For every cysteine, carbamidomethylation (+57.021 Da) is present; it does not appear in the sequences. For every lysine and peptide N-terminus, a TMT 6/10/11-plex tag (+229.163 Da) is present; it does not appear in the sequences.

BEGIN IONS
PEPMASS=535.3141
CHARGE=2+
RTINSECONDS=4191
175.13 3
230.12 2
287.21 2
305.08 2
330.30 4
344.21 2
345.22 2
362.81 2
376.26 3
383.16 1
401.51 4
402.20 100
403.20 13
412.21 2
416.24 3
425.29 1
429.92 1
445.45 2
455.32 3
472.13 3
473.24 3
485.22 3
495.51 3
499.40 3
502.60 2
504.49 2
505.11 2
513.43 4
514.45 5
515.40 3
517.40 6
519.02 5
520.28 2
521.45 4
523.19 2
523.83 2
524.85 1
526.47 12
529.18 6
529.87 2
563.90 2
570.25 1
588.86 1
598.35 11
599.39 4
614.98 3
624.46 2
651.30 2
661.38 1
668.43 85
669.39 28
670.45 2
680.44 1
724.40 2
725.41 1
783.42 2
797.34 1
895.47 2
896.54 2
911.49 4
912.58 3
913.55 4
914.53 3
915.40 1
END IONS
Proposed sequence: GDPVPTVR
P(correct): 0.95
Could also be: none close
Modified residues: only the fixed ones; Calculated mass: 1068.6130 Da; Mass error: +0.6 ppm; Explained intensity: 66%; Cleavages seen: 4 of 7; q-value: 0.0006; Protein match: Roundabout homolog 1 (ROBO1, Q9Y6N7); Neutral mass: 1068.614 Da; Residues whose order the peaks leave open: G1-D2, P5-V7
Labelled peaks: y1 at 175.13, b2 at 402.20, b2 isotope at 403.20, y4-NH3 at 455.32, b3 at 499.40, precursor-H2O²⁺ at 526.47, b4 at 598.35, b4 isotope at 599.39, y6 at 668.43, y6 isotope at 669.39

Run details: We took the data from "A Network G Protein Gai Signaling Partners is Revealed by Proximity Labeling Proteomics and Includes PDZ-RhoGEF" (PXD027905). organism=Homo sapiens. Protease used: trypsin. Fragmentation was carried out by CID, with Orbitrap Fusion as the instrument. Expect fragment mass errors of up to 0.5 m/z.